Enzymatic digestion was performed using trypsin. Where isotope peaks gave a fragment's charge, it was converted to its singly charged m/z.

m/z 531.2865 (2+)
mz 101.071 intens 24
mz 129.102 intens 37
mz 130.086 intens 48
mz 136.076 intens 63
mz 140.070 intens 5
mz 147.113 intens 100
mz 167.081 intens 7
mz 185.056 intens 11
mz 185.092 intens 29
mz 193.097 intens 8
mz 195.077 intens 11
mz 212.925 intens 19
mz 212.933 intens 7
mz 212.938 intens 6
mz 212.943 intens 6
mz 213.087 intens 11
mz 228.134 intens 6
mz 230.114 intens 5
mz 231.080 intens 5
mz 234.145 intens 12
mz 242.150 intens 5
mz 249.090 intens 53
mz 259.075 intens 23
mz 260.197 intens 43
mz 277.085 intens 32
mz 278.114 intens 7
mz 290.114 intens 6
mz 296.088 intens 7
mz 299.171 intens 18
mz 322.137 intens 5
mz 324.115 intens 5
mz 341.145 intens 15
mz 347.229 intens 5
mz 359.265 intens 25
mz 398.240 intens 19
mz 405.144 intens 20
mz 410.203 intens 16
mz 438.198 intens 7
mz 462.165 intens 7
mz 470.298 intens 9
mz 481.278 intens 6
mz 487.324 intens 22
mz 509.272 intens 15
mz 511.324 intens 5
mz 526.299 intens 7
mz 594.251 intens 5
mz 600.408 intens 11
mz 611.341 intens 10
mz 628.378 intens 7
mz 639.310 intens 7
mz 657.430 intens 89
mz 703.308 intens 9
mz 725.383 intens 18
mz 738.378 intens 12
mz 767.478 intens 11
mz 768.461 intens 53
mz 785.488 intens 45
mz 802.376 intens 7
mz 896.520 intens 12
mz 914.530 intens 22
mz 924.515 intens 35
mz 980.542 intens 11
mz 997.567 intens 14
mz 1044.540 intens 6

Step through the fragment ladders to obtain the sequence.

The uncharged mass of the precursor at m/z 531.2865 (2+) is 1060.558 Da.

y ladder (C-terminus first), start = water + proton (19.018):
y1 147.113: +128.095 = K
y2 260.197: +113.084 = L/I
y3 359.265: +99.068 = V
y4 487.324: +128.059 = Q
y5 600.408: +113.084 = L/I
y6 657.430: +57.022 = G
y7 785.488: +128.058 = Q
y8 914.530: +129.042 = E
Gap from the last y ion to MH+: 147.04 = M(+15.99)

b series, read from the N-terminus, starting from a proton (1.007):
b2 277.085: +276.078 = a gap that could be E + M(+15.99)
b3 405.144: +128.059 = Q
b4 462.165: +57.021 = G
b6 703.308: +241.143 = a gap that could be L/I + Q
b7 802.376: +99.068 = V
(MH+ - H2O) less the final b ion: 241.18 = a gap that could be K + L/I

Match: M[+15.9949]EQGLQVIK, calculated mass 1060.559 Da. These steps cannot tell L from I.

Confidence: 99%
Fragment matches: [(147.113, "y1"), (260.197, "y2"), (359.265, "y3"), (487.324, "y4"), (600.408, "y5"), (657.430, "y6"), (785.488, "y7"), (914.530, "y8"), (277.085, "b2"), (405.144, "b3"), (462.165, "b4"), (703.308, "b6"), (802.376, "b7"), (129.102, "y1-H2O"), (130.086, "y1-NH3"), (470.298, "y4-NH3"), (768.461, "y7-NH3"), (896.520, "y8-H2O"), (213.087, "b2-CH4SO"), (259.075, "b2-H2O"), (341.145, "b3-CH4SO"), (639.310, "b6-CH4SO"), (738.378, "b7-CH4SO"), (249.090, "a2"), (228.134, "QV internal"), (242.150, "LQ internal"), (299.171, "QGL internal"), (398.240, "GLQV internal"), (101.071, "imm. Q")]